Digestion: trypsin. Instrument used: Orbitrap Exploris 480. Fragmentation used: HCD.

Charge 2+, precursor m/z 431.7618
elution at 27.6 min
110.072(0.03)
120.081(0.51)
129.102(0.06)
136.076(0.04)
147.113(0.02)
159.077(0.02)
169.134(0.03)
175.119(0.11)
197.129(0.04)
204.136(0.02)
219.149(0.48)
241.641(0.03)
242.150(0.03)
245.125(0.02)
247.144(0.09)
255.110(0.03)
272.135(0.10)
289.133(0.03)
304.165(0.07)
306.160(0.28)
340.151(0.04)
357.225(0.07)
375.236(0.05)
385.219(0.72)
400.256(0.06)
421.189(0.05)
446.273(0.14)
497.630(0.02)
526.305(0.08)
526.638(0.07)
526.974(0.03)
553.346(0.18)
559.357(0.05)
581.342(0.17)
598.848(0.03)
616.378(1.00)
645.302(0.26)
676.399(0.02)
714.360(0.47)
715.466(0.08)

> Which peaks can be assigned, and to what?
616.378 = y6 | 120.081 = imm F | 219.149 = a2 | 446.273 = y4 | 175.119 = y1 | 247.144 = b2 | 304.165 = b3 | 357.225 = y3-H2O | 559.357 = y5 | 375.236 = y3 | 242.150 = GLA internal | 245.125 = y2-NH3

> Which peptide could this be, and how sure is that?
* FVGLALSR (very strong, 99%)

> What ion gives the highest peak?
That's y6 at m/z 616.378, in other words the last 6 residues (GLALSR), charge 1+.

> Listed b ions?
b2 and b3.